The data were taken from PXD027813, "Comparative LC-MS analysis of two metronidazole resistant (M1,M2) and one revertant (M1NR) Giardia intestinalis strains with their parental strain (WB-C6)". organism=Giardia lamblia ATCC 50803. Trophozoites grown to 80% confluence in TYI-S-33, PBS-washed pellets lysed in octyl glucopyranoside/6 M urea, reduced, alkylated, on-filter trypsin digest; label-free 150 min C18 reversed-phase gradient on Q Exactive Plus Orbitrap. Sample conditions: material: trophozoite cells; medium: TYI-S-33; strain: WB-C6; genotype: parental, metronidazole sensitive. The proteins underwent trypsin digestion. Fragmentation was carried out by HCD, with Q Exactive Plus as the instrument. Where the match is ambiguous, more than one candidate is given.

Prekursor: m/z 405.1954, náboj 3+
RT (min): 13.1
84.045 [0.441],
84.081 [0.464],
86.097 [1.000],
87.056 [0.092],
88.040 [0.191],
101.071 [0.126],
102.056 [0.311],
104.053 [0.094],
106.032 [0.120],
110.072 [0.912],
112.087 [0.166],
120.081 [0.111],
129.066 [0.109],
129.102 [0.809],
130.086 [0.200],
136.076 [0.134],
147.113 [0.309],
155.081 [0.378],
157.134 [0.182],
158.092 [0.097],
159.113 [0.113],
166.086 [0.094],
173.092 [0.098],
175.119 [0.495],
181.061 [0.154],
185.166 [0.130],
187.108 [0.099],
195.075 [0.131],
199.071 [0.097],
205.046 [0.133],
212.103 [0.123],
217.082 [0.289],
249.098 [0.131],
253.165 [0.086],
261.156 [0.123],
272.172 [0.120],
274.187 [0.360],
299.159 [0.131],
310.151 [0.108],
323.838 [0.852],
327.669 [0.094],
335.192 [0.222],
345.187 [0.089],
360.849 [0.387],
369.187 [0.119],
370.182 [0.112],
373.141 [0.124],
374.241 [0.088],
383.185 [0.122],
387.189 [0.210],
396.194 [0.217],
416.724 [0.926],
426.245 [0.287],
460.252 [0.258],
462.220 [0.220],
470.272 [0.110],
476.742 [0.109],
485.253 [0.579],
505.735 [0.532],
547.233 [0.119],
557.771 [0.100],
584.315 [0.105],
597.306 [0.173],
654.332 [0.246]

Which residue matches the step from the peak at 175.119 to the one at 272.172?
Taking the difference yields 97.053, in agreement with proline (P), residue mass 97.053.

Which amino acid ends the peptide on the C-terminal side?
That is arginine (R).

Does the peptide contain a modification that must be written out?
No, none to report.

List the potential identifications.
DEHYSRPGPR 0.99

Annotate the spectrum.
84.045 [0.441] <imm. E-H2O>,
84.081 [0.464] <?>,
86.097 [1.000] <?>,
87.056 [0.092] <?>,
88.040 [0.191] <a1>,
101.071 [0.126] <?>,
102.056 [0.311] <imm. E>,
104.053 [0.094] <?>,
106.032 [0.120] <?>,
110.072 [0.912] <imm. H>,
112.087 [0.166] <imm. R-NH3>,
120.081 [0.111] <?>,
129.066 [0.109] <?>,
129.102 [0.809] <?>,
130.086 [0.200] <?>,
136.076 [0.134] <imm. Y>,
147.113 [0.309] <?>,
155.081 [0.378] <?>,
157.134 [0.182] <?>,
158.092 [0.097] <y1-NH3>,
159.113 [0.113] <?>,
166.086 [0.094] <?>,
173.092 [0.098] <?>,
175.119 [0.495] <y1>,
181.061 [0.154] <?>,
185.166 [0.130] <?>,
187.108 [0.099] <?>,
195.075 [0.131] <?>,
199.071 [0.097] <?>,
205.046 [0.133] <?>,
212.103 [0.123] <?>,
217.082 [0.289] <a2>,
249.098 [0.131] <?>,
253.165 [0.086] <?>,
261.156 [0.123] <?>,
272.172 [0.120] <y2>,
274.187 [0.360] <?>,
299.159 [0.131] <?>,
310.151 [0.108] <?>,
323.838 [0.852] <y8+++>,
327.669 [0.094] <?>,
335.192 [0.222] <y6++>,
345.187 [0.089] <?>,
360.849 [0.387] <?>,
369.187 [0.119] <?>,
370.182 [0.112] <?>,
373.141 [0.124] <?>,
374.241 [0.088] <?>,
383.185 [0.122] <?>,
387.189 [0.210] <?>,
396.194 [0.217] <?>,
416.724 [0.926] <y7++>,
426.245 [0.287] <y4>,
460.252 [0.258] <?>,
462.220 [0.220] <?>,
470.272 [0.110] <?>,
476.742 [0.109] <y8-NH3++>,
485.253 [0.579] <y8++>,
505.735 [0.532] <?>,
547.233 [0.119] <?>,
557.771 [0.100] <?>,
584.315 [0.105] <?>,
597.306 [0.173] <?>,
654.332 [0.246] <?>